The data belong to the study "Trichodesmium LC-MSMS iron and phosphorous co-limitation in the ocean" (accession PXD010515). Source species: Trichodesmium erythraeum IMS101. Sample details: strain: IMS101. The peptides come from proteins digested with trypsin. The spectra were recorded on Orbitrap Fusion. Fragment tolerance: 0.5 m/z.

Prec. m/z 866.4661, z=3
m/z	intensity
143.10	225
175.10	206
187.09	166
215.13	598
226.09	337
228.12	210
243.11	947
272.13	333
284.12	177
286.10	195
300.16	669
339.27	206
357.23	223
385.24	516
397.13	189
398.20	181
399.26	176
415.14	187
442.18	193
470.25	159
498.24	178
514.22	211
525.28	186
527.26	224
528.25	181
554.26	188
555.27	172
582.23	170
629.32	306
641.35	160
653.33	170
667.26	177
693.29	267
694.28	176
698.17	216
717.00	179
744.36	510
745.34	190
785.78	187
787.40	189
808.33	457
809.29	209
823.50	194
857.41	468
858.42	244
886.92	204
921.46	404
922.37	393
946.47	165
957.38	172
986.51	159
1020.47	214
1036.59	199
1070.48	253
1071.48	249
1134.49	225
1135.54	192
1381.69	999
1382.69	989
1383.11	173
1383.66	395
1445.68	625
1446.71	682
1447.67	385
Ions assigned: 175.10 -> y1, 693.29 -> y5, 808.33 -> y6, 921.46 -> y7, 1020.47 -> y8, 1134.49 -> y9, 1445.68 -> y12, 787.40 -> y13²⁺, 525.28 -> y13³⁺, 957.38 -> y16²⁺, 986.51 -> y17²⁺, 785.78 -> y21³⁺, 243.11 -> b2, 300.16 -> b3, 215.13 -> a2, 272.13 -> a3, 385.24 -> a4, 809.29 -> y6 isotope, 1135.54 -> y9 isotope, 1446.71 -> y12 isotope
Proposed peptide: LEGIDVGLINKPTLNVIDEEM(ox)LR
Probability: 98%
Modified residues: oxidation on M21
Monoisotopic mass: 2596.3782 Da
Bond coverage: 12 of 22
Protein match: Transketolase-like (Tery_0721, Q118C1)
Species: Trichodesmium erythraeum
Precursor neutral mass: 2596.376 Da